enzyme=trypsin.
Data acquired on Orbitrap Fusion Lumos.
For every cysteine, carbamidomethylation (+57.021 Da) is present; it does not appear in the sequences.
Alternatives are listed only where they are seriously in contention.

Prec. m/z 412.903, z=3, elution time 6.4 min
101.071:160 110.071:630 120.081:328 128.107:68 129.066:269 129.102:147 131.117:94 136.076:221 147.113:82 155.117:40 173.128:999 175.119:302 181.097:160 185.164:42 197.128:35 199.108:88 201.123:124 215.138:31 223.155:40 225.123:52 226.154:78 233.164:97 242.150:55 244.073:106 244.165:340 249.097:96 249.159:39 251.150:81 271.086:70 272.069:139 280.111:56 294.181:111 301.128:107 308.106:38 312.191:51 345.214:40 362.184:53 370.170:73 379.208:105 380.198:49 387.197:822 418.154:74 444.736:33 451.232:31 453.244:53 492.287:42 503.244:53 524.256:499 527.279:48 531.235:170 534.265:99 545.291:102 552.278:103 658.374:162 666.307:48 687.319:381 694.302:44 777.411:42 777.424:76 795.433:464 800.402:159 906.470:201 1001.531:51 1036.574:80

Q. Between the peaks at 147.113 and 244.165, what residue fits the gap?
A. The peaks are 97.052 apart, matching proline (P) with residue mass 97.053.

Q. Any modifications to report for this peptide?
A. The answer is no.

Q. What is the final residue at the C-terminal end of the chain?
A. Lysine, symbol K.

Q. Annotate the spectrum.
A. 147.113 y1, 244.165 y2, 345.214 y3, 545.291 y5, 658.374 y6, 795.433 y7, 1036.574 y9, 201.123 b2, 129.102 y1-H2O, 226.154 y2-H2O, 527.279 y5-H2O, 777.424 y7-H2O, 906.470 y8-NH3, 453.244 y8-H2O++, 173.128 a2, 379.208 int(LQH), 101.071 imm(Q), 110.071 imm(H)

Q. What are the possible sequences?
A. TVLQHIEATPK
ID confidence: 99%

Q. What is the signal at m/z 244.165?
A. That peak, m/z 244.165, is y2: the last 2 residues (PK), charge 1+.

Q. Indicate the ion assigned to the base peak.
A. m/z 173.128 is identified as a2, representing the first 2 residues (TV), charge 1+, minus CO.